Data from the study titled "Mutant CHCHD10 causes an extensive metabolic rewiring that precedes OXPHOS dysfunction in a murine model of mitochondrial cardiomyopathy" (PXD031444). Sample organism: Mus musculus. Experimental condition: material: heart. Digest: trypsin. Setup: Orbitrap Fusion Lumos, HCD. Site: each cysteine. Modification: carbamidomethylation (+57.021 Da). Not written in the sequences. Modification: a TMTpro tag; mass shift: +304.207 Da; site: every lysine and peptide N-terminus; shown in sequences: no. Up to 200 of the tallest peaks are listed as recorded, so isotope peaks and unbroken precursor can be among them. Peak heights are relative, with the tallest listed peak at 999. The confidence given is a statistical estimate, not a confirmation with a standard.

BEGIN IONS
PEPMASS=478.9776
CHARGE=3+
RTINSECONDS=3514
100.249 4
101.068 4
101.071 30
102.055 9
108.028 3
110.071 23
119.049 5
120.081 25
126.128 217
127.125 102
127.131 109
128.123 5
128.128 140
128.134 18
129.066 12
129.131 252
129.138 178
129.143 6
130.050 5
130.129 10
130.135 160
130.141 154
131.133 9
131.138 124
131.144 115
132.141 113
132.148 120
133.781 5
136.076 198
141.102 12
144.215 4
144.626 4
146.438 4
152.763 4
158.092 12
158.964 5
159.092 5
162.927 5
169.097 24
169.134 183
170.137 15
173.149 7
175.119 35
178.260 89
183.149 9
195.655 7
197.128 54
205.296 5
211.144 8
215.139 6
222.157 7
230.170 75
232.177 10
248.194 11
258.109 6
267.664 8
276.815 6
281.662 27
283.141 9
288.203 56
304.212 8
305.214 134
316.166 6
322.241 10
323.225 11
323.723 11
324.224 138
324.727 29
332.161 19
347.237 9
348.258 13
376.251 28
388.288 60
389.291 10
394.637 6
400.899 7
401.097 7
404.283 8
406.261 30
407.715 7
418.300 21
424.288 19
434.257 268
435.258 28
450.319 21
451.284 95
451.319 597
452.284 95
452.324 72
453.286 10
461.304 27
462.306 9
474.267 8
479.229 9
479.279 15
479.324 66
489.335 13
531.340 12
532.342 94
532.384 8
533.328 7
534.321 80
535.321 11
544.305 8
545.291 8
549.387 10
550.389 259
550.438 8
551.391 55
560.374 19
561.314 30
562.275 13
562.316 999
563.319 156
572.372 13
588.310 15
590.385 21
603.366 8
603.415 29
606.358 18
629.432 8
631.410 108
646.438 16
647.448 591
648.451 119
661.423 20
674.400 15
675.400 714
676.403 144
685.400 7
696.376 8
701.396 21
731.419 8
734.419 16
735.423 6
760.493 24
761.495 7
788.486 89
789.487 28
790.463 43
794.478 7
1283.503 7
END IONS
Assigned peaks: 451.319 [y1], 550.389 [y2], 647.448 [y3], 324.224 [y3++], 434.257 [b1], 562.316 [b2], 675.400 [b3], 788.486 [b4], 629.432 [y3-H2O], 544.305 [b2-H2O], 545.291 [b2-NH3], 406.261 [a1], 534.321 [a2], 760.493 [a4], 169.134 [int PV-CO], 183.149 [int LP-CO], 197.128 [int PV], 211.144 [int LP], 452.284 [int QLLP], 101.071 [immonium Q], 102.055 [immonium E], 305.214 [cleaved tag], 126.128 [tag reporter], 127.125 [tag reporter], 127.131 [tag reporter], 128.123 [tag reporter], 128.128 [tag reporter], 128.134 [tag reporter], 129.131 [tag reporter], 129.138 [tag reporter], 129.143 [tag reporter], 130.129 [tag reporter], 130.135 [tag reporter], 130.141 [tag reporter], 131.133 [tag reporter], 131.138 [tag reporter], 131.144 [tag reporter], 132.141 [tag reporter], 132.148 [tag reporter], 170.137 [int PV-CO iso1], 324.727 [y3++ iso1], 435.258 [b1 iso1], 452.324 [y1 iso1], 453.286 [int QLLP iso1], 535.321 [a2 iso1], 551.391 [y2 iso1], 563.319 [b2 iso1], 648.451 [y3 iso1], 676.403 [b3 iso1], 761.495 [a4 iso1], 789.487 [b4 iso1]
Peptide: EQLLPVK
Reliability: 95%
Modifications: only the fixed ones | Formula: C54[13C]14H117N11[15N]4O17 | Share of listed intensity explained: 79% | Backbone bonds with an ion: 6 of 6 | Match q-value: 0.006 | Observed mass: 1433.911 Da | Order not fixed by the main ion series: none
Another precursor seems to contribute: FPGQLNADLR (3+, m/z 478.94): 175.119 [y1], 288.203 [y2], 474.267 [y4], 588.310 [y5], 606.358 [b3], 701.396 [y6], 734.419 [b4]